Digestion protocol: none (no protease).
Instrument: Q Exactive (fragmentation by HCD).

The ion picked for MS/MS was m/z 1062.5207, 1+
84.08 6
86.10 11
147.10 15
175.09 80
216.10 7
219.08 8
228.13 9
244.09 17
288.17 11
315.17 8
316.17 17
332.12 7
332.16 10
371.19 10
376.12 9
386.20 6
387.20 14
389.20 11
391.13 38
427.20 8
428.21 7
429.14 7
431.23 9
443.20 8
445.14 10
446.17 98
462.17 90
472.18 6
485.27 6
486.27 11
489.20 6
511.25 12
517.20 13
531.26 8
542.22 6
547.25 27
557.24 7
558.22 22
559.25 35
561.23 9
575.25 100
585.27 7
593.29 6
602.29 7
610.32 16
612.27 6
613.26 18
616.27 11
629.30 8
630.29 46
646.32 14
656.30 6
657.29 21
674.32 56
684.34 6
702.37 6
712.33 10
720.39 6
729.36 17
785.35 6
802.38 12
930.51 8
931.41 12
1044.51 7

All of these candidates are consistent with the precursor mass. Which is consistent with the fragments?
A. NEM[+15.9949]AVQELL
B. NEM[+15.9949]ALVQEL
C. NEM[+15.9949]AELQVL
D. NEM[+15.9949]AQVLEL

B, which is NEM[+15.9949]ALVQEL. Matched b and y ions stand at 5 for A, 8 for B, 4 for C and 5 for D.

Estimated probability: 90%
Annotation:
y3 389.20
b2 244.09
b3 391.13
b4 462.17
b5 575.25
b6 674.32
b7 802.38
b8 931.41
y3-18 371.19
b4-17 445.14
b5-64 511.25
b5-18 557.24
b5-17 558.22
b6-64 610.32
b6-18 656.30
b6-17 657.29
b7-17 785.35
a2 216.10
a5 547.25
a6 646.32
p-18 1044.51
int(M[+15.9949]AL) 332.16
int(M[+15.9949]ALV) 431.23
L/I immonium 86.10